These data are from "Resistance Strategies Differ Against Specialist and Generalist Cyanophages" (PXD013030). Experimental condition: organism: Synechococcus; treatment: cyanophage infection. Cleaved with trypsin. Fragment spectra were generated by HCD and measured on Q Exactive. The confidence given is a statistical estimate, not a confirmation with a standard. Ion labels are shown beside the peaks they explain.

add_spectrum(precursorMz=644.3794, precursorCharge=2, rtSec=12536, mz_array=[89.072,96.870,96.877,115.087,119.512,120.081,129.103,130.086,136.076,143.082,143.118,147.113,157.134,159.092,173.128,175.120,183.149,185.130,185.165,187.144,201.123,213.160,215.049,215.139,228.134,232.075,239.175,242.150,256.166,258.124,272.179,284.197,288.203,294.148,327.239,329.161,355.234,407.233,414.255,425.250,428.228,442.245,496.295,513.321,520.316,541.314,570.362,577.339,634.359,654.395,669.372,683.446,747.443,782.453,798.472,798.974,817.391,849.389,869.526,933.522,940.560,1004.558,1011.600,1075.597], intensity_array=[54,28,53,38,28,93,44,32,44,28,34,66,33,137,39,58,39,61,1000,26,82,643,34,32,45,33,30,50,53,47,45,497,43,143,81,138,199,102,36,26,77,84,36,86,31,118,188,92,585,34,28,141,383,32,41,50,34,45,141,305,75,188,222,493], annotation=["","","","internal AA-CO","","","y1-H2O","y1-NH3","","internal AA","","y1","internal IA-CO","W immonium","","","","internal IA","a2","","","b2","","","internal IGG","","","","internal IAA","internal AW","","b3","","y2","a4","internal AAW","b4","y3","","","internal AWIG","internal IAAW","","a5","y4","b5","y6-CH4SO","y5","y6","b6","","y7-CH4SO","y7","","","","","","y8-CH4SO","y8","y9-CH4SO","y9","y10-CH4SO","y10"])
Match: VIAAWIGGLLM(+15.99)K (99%)
Mods: oxidation on M11 | Monoisotopic mass: 1286.7421 Da | Precursor error: +1.7 ppm | Explained intensity: 85% | Bond coverage: 10 of 11